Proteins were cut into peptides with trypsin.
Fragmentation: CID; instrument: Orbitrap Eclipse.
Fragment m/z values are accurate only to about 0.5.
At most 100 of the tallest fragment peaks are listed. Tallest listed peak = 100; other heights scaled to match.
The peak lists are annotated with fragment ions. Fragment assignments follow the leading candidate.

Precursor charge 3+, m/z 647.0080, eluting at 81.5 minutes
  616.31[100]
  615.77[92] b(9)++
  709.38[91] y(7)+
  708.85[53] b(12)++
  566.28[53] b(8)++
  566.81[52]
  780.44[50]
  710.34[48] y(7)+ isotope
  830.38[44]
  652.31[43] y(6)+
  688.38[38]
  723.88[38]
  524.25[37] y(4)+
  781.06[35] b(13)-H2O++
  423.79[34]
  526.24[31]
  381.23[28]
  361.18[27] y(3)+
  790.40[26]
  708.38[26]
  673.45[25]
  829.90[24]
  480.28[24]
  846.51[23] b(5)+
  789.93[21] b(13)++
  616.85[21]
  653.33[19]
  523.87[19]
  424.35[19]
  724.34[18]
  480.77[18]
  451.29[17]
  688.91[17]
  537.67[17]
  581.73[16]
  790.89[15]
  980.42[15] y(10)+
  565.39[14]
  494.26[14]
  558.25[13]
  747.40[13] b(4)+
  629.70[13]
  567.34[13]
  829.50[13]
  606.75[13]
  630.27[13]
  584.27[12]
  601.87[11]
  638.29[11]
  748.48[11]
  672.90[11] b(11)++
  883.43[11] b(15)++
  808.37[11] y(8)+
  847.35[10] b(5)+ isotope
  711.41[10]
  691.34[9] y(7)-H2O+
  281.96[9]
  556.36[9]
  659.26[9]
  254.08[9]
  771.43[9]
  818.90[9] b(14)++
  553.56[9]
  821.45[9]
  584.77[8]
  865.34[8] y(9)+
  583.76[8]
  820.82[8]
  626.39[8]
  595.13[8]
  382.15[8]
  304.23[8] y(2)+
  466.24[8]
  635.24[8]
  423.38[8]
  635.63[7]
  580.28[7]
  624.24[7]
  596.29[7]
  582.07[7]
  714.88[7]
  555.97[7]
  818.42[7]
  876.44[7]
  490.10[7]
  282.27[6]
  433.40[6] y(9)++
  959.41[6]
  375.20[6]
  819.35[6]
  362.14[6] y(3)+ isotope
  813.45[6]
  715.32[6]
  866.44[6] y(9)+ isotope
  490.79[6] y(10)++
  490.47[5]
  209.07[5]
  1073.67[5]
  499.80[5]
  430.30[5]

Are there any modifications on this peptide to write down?
Yes. The peptide carries the following: a TMTpro tag on the N-terminus.

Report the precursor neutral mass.
1938.002 Da [(m/z − 1.00728) × 3].

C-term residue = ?
The residue is arginine (R).

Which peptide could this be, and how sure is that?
{"(tmtpro)-DVDIVLDGVGGAYGER": "confident"}

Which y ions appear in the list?
y2, y3, y4, y6, y7, y8, y9 and y10.

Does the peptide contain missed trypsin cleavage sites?
Count: 0.

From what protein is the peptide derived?
Bifunctional protein: zinc-containing alcohol dehydrogenase, quinone oxidoreductase (NADPH:quinone reductase), Similar to arginate lyase (KY5_5646c, A0A291QGQ3), residues 207 to 222.

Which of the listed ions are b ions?
b4, b5, b8, b9, b11, b12, b13, b14 and b15.